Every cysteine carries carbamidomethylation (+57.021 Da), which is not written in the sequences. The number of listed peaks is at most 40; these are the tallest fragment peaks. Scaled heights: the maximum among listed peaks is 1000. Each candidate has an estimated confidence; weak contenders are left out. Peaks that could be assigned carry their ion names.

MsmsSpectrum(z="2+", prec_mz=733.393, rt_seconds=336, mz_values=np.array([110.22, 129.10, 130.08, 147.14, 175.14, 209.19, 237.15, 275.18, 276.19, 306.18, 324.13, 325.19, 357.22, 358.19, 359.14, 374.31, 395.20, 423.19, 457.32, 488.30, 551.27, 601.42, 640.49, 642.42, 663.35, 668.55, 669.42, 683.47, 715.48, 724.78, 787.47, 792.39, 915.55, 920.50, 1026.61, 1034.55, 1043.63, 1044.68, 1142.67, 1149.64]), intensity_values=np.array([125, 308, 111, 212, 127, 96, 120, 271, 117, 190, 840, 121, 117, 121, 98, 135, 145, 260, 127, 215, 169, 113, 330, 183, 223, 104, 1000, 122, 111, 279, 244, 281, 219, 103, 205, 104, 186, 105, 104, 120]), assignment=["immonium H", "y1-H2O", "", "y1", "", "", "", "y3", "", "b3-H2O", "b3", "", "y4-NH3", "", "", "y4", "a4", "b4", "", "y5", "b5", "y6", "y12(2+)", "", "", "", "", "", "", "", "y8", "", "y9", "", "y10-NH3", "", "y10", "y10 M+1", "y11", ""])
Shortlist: {"ADHVQKGEINVGAK": "99%"}
Modified residues: none
Formula: C62H104N20O21
Calculated mass: 1464.7685 Da
Intensity explained: 55%
Protein's organism: Escherichia coli
Observed mass: 1464.771 Da
Stretches of unproven order: A1-D2, G7-E8, G12-A13

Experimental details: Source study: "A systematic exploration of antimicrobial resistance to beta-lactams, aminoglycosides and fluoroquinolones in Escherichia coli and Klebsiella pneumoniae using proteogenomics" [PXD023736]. Source species: Escherichia coli. Conditions of this sample: material: cell pellet; medium: Mueller-Hinton II broth; time: overnight culture. Proteins were cut into peptides with trypsin. Instrument used: Orbitrap Fusion Lumos. Fragmentation used: HCD. Fragment tolerance: 0.5 m/z.